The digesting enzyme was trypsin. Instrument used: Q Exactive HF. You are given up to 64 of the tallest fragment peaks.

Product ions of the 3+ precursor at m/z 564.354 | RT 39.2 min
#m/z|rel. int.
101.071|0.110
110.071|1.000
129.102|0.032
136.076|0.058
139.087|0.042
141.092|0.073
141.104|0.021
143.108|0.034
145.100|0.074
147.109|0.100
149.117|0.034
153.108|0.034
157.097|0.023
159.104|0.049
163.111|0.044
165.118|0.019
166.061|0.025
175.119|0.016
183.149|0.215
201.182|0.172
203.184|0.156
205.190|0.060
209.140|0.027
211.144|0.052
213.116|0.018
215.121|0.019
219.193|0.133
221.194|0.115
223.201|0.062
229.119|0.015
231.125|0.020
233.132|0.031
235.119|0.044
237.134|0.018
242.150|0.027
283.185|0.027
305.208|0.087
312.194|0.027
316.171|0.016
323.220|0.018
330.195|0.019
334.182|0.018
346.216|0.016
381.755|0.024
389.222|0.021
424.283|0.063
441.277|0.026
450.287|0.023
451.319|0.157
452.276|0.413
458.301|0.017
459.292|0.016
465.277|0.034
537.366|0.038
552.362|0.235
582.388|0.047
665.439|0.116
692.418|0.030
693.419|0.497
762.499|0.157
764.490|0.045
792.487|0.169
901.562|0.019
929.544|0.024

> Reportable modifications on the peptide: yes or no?
Yes, namely an iTRAQ 8-plex tag on the N-terminus and an iTRAQ 8-plex tag on K9.

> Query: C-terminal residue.
Lysine (K)

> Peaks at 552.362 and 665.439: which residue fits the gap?
Difference 113.077, in line with leucine or isoleucine (L/I) (residue mass 113.084).

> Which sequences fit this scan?
[iTRAQ8plex]-FIQVHPITK[iTRAQ8plex] [0.99]

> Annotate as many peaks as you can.
101.071 -> Imm-Q, 110.071 -> Imm-H, 183.149 -> int. PI-CO, 209.140 -> int. VH-CO, 211.144 -> int. PI, 235.119 -> int. HP, 237.134 -> int. VH, 242.150 -> int. IQ, 305.208 -> cleaved tag, 381.755 -> y4++, 424.283 -> a1+, 441.277 -> y5-H2O++, 450.287 -> y5++, 451.319 -> y1+, 452.276 -> b1+, 465.277 -> b5++, 537.366 -> a2+, 552.362 -> y2+, 665.439 -> y3+, 693.419 -> b3+, 762.499 -> y4+, 764.490 -> a4+, 792.487 -> b4+, 929.544 -> b5+

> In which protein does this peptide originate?
RNA-binding protein 12 (A0A8C2SEG6), residues 499 to 507 (not unique: other genes encoding it, 2).

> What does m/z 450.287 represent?
m/z 450.287 is labelled y5++, which refers to the last 5 residues (HPITK), charge 2+.

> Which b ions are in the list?
b1, b3, b4 and b5.

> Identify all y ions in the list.
y1, y2, y3, y4 and y5.